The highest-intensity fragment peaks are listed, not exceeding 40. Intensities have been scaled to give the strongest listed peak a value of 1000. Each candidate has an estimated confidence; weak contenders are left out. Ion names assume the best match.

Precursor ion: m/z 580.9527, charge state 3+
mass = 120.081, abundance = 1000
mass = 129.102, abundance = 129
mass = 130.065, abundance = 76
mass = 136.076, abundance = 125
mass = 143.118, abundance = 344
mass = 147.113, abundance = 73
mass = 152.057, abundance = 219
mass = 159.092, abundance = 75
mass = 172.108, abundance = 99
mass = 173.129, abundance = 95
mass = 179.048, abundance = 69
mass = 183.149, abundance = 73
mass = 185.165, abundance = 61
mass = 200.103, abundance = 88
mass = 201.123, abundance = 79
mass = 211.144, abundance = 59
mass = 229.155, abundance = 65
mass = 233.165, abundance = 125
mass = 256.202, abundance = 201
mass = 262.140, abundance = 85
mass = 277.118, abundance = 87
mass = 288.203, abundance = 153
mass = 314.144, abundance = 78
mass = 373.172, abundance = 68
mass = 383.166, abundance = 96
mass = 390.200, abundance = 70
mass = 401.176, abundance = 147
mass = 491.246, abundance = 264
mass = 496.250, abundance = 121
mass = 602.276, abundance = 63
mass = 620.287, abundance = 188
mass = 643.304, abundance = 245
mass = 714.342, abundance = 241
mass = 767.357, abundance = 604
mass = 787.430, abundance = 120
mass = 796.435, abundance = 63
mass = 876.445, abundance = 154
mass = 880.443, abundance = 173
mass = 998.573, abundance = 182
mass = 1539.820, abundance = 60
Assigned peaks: {"immonium F": 120.081, "y6+": 767.357, "y4+": 491.246, "b6+": 643.304, "b7+": 714.342, "y5+": 620.287, "y7+": 880.443, "b4+": 401.176, "y1-H2O+": 129.102, "b5-H2O+": 496.250, "a2+": 172.108, "b4-H2O+": 383.166, "int. SL-CO": 173.129, "b2+": 200.103, "int. FE": 277.118, "y2+": 262.140, "int. SL": 201.123, "b3+": 314.144, "y1+": 147.113, "y3+": 390.200, "y3-NH3+": 373.172, "y5-H2O+": 602.276}
Top candidate: [Carbamidomethyl]-AANSLEAFIFETQDK [moderate, 75%] or something else [very weak, 25%]
Precursor neutral mass: 1739.836 Da

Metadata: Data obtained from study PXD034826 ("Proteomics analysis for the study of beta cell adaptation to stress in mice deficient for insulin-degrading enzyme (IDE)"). Source organism: Mus musculus. Recorded for this sample: strain: NOD; material: pancreatic islets. Digest: trypsin. Spectra were acquired on timsTOF. These are deconvoluted peaks, so an ion of higher charge, the precursor included, can appear at its 1+ m/z.